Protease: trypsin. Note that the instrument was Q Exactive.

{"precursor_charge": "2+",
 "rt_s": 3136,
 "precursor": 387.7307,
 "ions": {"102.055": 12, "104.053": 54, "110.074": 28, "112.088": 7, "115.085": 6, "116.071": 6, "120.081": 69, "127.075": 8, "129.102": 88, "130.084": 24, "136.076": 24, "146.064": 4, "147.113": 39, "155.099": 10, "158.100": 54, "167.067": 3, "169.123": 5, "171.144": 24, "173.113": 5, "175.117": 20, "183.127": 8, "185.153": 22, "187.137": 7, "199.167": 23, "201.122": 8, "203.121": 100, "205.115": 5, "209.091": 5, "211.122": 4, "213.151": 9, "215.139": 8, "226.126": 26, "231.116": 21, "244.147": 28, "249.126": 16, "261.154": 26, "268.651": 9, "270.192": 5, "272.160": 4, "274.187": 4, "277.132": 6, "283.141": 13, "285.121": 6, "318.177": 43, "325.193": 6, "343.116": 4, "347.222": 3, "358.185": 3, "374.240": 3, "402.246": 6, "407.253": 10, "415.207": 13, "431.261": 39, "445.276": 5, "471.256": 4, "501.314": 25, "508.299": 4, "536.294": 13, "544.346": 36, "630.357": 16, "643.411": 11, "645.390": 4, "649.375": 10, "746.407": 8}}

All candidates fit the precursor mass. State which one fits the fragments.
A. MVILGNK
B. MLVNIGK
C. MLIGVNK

Best fit: A
The b and y ions that match come to 7 for A, 3 for B and 3 for C.

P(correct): 99%
Identified fragments: 203.121 is a2; 129.102 is y1-H2O; 104.053 is Imm-M; 318.177 is y3; 431.261 is y4; 147.113 is y1; 544.346 is y5; 261.154 is y2; 130.084 is y1-NH3; 231.116 is b2; 643.411 is y6